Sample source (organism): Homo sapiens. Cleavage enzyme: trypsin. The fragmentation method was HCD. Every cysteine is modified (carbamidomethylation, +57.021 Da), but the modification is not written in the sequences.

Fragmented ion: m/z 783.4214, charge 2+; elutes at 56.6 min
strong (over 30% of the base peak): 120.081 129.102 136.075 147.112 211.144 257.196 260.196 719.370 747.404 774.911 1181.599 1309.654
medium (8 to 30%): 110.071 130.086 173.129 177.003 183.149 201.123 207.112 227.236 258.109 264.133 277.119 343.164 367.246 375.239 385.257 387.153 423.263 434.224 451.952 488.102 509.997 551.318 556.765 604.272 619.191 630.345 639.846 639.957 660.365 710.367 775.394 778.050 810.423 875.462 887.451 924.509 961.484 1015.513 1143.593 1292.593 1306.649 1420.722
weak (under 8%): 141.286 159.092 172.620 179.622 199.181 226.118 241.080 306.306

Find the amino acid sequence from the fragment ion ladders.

For the precursor at m/z 783.4214 in charge state 2+, the neutral mass is 1564.828 Da.

Stepping through the y ions from the C-terminus, beginning from water plus a proton (19.018):
y1 147.112: +128.094 = K
y2 260.196: +113.084 = L/I
y3 423.263: +163.067 = Y
y4 551.318: +128.055 = Q
y6 810.423: +259.105 = a mass that would fit C(+57.02) + V, or M + Q
y ion 1181.599: +371.176 = an unread stretch
y ion 1309.654: +128.055 = Q
The gap from the last y ion to the whole peptide (MH+) is 256.18, which corresponds to tentatively K + K

From a start of one proton (1.007), the b ions read from the N-terminal end:
b2 257.196: +256.189 = tentatively K + K
b3 385.257: +128.061 = Q
b ion 887.451: +502.194 = an unread stretch
b ion 1015.513: +128.062 = Q
b ion 1306.649: +291.136 = a mass that would fit Q + Y
How far from the last b ion to MH+ minus water? 241.18 = a mass that would fit K + L/I

The complement of y 810.423 lies 131.03 from b 887.451: M

The steps fix [256.189]Q[371.176]MQQYLK, where a mass stands for residues that they leave open. L stands for leucine or isoleucine, which have the same mass.

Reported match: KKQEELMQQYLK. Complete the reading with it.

256.189 Da is KK, whose residues add up to 256.190.
371.176 Da is EEL, whose residues add up to 371.169.
The peptide's calculated mass is 1564.828 Da.

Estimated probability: 99%
Assigned peaks:
129.10  y1-H2O
130.09  y1-NH3
136.08  imm Y
147.11  y1
257.20  b2
258.11  internal QE
260.20  y2
367.25  b3-H2O
385.26  b3
387.15  internal QEE
423.26  y3
551.32  y4
710.37  b11++
719.37  y11++
774.91  prec-NH3++
810.42  y6
887.45  b7
1015.51  b8
1143.59  b9
1181.60  y9
1292.59  y10-NH3
1306.65  b10
1309.65  y10
1420.72  y11-NH3